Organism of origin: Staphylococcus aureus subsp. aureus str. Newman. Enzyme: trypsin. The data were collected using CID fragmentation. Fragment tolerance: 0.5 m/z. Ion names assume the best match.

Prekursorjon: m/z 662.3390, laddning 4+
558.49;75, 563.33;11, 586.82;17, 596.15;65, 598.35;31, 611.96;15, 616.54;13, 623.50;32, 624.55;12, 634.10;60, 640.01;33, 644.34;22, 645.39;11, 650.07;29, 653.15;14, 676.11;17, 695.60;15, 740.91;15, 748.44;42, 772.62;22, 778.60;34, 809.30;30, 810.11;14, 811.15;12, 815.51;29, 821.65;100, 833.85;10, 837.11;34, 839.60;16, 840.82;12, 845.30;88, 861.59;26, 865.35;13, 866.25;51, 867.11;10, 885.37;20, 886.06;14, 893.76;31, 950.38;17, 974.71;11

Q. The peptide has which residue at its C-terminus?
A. Lysine, written K.

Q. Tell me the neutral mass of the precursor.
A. Using (m/z − 1.00728) × 4, the mass is 2645.327 Da.

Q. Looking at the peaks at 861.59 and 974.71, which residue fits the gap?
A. The two peaks differ by 113.12; this matches leucine or isoleucine (L/I), residue mass 113.08.

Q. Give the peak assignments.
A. 563.33 [y5]; 748.44 [y7]; 861.59 [y8]; 974.71 [y9]; 778.60 [y20^3]; 821.65 [y21^3]; 845.30 [y22^3]; 640.01 [b11^2]; 772.62 [b13^2]; 837.11 [b14^2]; 558.49 [b14^3]; 893.76 [b15^2]; 596.15 [b15^3]; 950.38 [b16^2]; 634.10 [b16^3 or y6]

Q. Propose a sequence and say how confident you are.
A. IAELDKQIDHDQHELLNASELSK
Confidence: confident

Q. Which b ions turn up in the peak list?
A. b11, b13, b14, b15 and b16.

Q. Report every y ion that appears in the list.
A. y5, y7, y8, y9, y20, y21 and y22.

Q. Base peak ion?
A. Assignment for m/z 821.65: y21^3, i.e. the last 21 residues (ELDKQIDHDQHELLNASELSK), charge 3+.

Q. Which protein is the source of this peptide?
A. Aminoacyltransferase FemB (femB, P0A0A8), residues 281 to 303; the same sequence is also encoded elsewhere (other genes: 1).